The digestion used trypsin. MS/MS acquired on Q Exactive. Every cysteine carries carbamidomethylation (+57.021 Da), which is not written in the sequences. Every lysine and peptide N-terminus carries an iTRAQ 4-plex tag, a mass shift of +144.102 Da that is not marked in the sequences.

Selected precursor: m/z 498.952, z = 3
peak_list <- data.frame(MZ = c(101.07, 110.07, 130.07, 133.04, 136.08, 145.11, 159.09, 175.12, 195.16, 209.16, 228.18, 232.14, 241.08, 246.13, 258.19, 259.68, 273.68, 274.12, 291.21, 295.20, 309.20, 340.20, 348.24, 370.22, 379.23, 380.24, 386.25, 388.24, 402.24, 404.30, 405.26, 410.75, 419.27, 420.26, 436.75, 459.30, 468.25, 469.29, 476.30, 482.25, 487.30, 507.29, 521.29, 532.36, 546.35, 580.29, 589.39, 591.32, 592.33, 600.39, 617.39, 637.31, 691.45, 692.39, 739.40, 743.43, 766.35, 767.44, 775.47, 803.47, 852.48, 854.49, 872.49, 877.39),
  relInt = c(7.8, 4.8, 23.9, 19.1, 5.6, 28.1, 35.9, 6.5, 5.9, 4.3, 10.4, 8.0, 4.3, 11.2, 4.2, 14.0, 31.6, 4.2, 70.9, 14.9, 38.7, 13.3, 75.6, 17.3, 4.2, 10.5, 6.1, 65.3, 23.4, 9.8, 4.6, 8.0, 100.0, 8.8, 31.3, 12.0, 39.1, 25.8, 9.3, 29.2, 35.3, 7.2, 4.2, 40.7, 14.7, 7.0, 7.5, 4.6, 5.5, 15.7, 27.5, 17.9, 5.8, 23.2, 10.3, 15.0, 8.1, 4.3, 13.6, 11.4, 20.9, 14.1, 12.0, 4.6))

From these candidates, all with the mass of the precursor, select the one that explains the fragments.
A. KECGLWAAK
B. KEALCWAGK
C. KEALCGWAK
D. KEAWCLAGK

The answer is D.

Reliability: 0.99
Annotation: 291.21 is y1 | 348.24 is y2 | 419.27 is y3 | 532.36 is y4 | 692.39 is y5 | 209.16 is b1^2 | 546.35 is b2 | 273.68 is b2^2 | 617.39 is b3 | 309.20 is b3^2 | 803.47 is b4 | 402.24 is b4^2 | 482.25 is b5^2 | 589.39 is a3 | 775.47 is a4 | 246.13 is int. CL-CO | 274.12 is int. CL | 133.04 is Imm-C(cam) | 159.09 is Imm-W | 145.11 is whole tag